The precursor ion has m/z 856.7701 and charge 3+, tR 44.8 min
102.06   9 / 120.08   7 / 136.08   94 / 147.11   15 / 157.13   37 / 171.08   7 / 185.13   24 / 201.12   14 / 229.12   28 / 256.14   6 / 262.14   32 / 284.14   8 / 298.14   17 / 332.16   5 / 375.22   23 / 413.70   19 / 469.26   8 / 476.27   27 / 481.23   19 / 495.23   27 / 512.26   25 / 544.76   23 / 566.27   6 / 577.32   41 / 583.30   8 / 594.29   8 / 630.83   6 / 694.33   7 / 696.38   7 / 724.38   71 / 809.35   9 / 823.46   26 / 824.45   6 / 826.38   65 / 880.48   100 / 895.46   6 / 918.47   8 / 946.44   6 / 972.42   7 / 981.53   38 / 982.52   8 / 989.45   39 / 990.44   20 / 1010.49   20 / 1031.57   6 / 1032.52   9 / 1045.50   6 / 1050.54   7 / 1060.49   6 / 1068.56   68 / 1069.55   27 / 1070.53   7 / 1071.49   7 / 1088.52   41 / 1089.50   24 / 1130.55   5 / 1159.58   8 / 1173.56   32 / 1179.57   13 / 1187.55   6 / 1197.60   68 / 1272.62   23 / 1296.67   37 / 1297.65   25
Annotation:
* 880.48 = y8
* 136.08 = Y immonium
* 724.38 = y6
* 1197.60 = y11
* 1068.56 = y10
* 1088.52 = b21-18^2
* 577.32 = y5
* 981.53 = y9
* 157.13 = a2
* 1296.67 = y12
* 262.14 = y2
* 1173.56 = b11
* 229.12 = internal VE
* 476.27 = y4
* 823.46 = y7
* 512.26 = internal PWGK(carb)
* 185.13 = b2
* 375.22 = y3
* 1272.62 = b12
* 1010.49 = b10
* 147.11 = y1
* 201.12 = internal VE-28
* 1179.57 = y11-18
* 102.06 = E immonium
* 583.30 = internal PWGK(carb)A
* 982.52 = a10
* 284.14 = internal PW
* 1050.54 = y10-18
* 120.08 = F immonium
* 696.38 = b6
* 824.45 = b8
* 256.14 = internal PW-28
Top hit: AIPWGK(carb)AGADYVVESTGVFTTIDK
Probability correct: 90%
Runners-up: none close
Modifications: carbamylation on K6
Molecular formula: C117H178N28O37
Monoisotopic mass: 2567.2908 Da
Error: -0.9 ppm
Explained intensity: 68%
Bond coverage: 17 of 23
Residues the ladder does not order: A1-I2, P3-K6, A7-G8, A9-D10

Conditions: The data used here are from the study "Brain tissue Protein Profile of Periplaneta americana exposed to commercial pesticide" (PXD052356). Taxonomy: Periplaneta americana. Proteins were cut into peptides with trypsin. Measured on Q Exactive (HCD).